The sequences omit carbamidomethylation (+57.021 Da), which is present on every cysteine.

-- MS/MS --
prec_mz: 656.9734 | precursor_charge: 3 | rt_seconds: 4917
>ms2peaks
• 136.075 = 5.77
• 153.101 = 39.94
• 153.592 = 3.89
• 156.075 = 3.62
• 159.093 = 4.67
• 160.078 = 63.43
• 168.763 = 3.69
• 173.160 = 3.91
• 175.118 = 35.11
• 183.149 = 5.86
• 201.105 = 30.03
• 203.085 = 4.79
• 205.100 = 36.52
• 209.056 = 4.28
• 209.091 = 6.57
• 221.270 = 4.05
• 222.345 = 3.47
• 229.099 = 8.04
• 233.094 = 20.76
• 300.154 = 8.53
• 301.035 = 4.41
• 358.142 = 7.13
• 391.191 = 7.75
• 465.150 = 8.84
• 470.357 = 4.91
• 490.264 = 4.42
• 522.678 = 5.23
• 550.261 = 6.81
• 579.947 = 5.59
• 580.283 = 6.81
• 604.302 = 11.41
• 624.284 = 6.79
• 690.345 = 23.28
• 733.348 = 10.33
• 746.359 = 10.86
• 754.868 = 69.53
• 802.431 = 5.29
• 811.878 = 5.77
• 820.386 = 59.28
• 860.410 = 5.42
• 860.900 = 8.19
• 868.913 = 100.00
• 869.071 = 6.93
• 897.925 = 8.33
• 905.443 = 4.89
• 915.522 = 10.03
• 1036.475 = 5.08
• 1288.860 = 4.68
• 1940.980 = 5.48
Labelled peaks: 175.118 y1 +R, 391.191 y3 +SE, 490.264 y4 +V, 604.302 y5 +N, 733.348 y6 +E, 690.345 y11^2, 754.868 y12^2 +E, 820.386 y13^2 +M, 868.913 y14^2 +P, 233.094 b2 +MT, 746.359 y12-NH3^2, 811.878 y13-NH3^2, 205.100 a2, 201.105 internal PM-CO, 229.099 internal PM, 358.142 internal PME
Plausible peptides:
  MTPMETFRELENVSER (confidence 99%)
Modified residues: none
Formula: C82H133N23O29S2
Calculated mass: 1967.9081 Da
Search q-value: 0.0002
Neutral mass: 1967.898 Da

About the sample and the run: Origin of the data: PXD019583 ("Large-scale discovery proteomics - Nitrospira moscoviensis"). Material from Nitrospira moscoviensis was analysed. Recorded for this sample: run type: fraction series; strain: M-1; genome: NZ_CP011801.1; material: cells; medium: NOB mineral salts medium with nitrite; setting: membrane bioreactor, steady state; extract: soluble protein fraction, high pH reversed-phase fractionated; fraction: high pH fraction 5. Digestion of the proteins employed trypsin. Acquisition was done on Q Exactive.